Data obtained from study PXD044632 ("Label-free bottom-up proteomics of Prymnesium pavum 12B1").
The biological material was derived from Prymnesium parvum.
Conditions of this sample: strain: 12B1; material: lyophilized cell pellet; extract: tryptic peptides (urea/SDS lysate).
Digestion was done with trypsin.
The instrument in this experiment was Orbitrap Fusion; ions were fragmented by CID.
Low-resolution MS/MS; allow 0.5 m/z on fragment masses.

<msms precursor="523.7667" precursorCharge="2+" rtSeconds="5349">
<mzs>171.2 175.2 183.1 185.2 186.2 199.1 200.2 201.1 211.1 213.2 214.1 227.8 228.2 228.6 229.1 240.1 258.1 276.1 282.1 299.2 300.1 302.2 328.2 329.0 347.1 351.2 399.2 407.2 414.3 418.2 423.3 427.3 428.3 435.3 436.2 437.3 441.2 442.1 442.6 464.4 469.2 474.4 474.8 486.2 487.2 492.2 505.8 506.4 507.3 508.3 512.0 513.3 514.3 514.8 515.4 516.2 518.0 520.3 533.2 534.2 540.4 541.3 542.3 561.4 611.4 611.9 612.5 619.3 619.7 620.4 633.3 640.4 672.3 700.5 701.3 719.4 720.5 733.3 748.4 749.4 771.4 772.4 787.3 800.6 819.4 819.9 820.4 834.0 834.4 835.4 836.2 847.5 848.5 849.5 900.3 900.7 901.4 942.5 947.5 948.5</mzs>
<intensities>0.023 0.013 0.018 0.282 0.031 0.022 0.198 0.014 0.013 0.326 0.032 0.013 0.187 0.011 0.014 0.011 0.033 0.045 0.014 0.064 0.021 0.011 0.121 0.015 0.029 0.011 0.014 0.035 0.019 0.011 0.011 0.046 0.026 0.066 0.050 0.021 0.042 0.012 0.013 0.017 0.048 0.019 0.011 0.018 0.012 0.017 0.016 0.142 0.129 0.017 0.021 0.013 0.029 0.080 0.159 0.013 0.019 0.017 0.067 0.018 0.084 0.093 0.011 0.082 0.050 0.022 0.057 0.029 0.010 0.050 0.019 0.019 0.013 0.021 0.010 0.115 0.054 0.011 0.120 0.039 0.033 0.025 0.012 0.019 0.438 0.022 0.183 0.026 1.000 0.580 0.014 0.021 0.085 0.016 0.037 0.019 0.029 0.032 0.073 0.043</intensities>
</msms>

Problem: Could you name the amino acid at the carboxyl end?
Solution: K, that is, lysine.

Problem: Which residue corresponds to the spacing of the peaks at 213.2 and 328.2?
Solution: The gap is 115.0, which matches aspartate (D), residue mass 115.0.

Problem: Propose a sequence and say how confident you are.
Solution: {"VLDWWAEK": "99%"}

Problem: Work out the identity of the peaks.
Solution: a2 = 185.2 | b2 = 213.2 | y2 = 276.1 | b3 = 328.2 | y3 = 347.1 | b4 = 514.3 | prec-18(2+) = 514.8 | y4 = 533.2 | y4 13C = 534.2 | y5 = 719.4 | y5 13C = 720.5 | b6 = 771.4 | y6 = 834.4 | y6 13C = 835.4 | y7 = 947.5 | y7 13C = 948.5

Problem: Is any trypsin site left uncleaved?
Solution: The peptide contains none.

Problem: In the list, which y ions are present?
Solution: y2, y3, y4, y5, y6 and y7.